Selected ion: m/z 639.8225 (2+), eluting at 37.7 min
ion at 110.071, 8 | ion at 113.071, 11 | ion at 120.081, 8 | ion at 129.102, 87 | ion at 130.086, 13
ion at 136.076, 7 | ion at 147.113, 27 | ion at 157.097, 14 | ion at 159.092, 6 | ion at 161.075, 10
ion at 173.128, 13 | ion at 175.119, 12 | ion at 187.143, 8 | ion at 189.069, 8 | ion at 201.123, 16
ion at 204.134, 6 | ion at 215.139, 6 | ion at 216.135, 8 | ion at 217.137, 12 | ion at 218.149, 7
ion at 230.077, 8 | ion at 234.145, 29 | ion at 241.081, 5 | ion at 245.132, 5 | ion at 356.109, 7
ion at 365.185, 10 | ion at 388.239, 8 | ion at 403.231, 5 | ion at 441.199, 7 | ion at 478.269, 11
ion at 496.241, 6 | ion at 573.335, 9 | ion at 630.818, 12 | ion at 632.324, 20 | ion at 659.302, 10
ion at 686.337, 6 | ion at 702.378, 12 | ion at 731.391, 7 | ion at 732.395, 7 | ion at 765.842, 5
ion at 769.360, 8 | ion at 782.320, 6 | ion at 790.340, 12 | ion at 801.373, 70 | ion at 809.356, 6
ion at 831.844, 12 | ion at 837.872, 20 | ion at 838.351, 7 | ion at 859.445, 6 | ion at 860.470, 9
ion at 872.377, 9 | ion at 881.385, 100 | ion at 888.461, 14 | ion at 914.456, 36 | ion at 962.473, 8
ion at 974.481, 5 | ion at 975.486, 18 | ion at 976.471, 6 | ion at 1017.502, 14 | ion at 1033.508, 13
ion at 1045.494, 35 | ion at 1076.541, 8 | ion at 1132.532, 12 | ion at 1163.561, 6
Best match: ARSELEDIMSK
Match probability: 0.99
Runners-up: none
Molecular formula: C52H91N15O20S
Monoisotopic mass: 1277.6286 Da
Stretches of unproven order: A1-D7
Marked peaks: 129.102 (y1-H2O), 130.086 (y1-NH3), 147.113 (y1), 216.135 (y2-H2O), 234.145 (y2), 365.185 (y3), 478.269 (y4), 630.818 (p-H2O²⁺), 801.373 (b7), 914.456 (b8), 1017.502 (a9), 1045.494 (b9), 1132.532 (b10)

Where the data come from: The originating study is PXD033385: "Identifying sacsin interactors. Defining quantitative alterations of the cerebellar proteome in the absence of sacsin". Species listed for the study: Homo sapiens and Mus musculus. Sample conditions: strain: C57BL/6; material: cerebellum; genotype: wild type; extract: whole tissue lysate (8 M urea); method: Orbitrap Exploris 480. Digestion protease: trypsin. Precursor fragmentation: HCD.